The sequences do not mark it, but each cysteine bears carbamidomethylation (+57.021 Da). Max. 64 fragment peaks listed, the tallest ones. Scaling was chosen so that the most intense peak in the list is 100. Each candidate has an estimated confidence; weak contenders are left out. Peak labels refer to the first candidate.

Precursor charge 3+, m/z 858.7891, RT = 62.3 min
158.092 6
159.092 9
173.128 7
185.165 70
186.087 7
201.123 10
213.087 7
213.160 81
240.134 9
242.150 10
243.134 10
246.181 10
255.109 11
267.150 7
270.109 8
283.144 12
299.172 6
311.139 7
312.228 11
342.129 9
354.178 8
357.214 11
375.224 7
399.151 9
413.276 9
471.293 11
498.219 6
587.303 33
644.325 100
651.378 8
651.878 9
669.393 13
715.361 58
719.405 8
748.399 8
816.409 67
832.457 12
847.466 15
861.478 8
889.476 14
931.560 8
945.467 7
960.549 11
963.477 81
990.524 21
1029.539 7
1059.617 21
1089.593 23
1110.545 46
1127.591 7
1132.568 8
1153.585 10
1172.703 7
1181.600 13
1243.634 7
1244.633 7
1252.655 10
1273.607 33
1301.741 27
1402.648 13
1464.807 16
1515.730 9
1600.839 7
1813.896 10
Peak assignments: 644.325 (y6); 963.477 (y9); 213.160 (b2); 185.165 (a2); 816.409 (y8); 715.361 (y7); 1110.545 (y10); 1273.607 (y11); 587.303 (y5); 1301.741 (b12); 1059.617 (b10); 1464.807 (b13); 1402.648 (y12); 1181.600 (y21^2); 283.144 (YF-CO internal); 312.228 (b3); 357.214 (y3-H2O); 201.123 (VT internal); 1813.896 (y16); 243.134 (LE internal); 246.181 (y2); 242.150 (LQ internal); 1515.730 (y13); 651.878 (b12^2 isotope); 399.151 (GPDE internal); 342.129 (PDE internal); 413.276 (b4); 270.109 (GPD internal); 931.560 (b9); 651.378 (b12^2); 945.467 (y9-H2O); 375.224 (y3); 173.128 (VT-CO internal); 1172.703 (b11); 311.139 (YF internal); 213.087 (PD internal); 299.172 (GLQ internal)
Top hit: IVVTGYKGLQLEYFFTAGPDEVK (secure)
Calculated mass: 2573.3417 Da
Explained intensity: 76%
Neutral mass: 2573.345 Da

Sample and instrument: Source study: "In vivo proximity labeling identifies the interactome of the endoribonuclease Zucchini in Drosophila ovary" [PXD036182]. The sample was obtained from Drosophila melanogaster. Conditions of this sample: material: ovary; genotype: transgenic Zucchini-TurboID; treatment: bait: Zucchini-TurboID; extract: streptavidin-enriched biotinylated peptides. Digest: trypsin. MS/MS on Orbitrap Eclipse, fragmentation by HCD.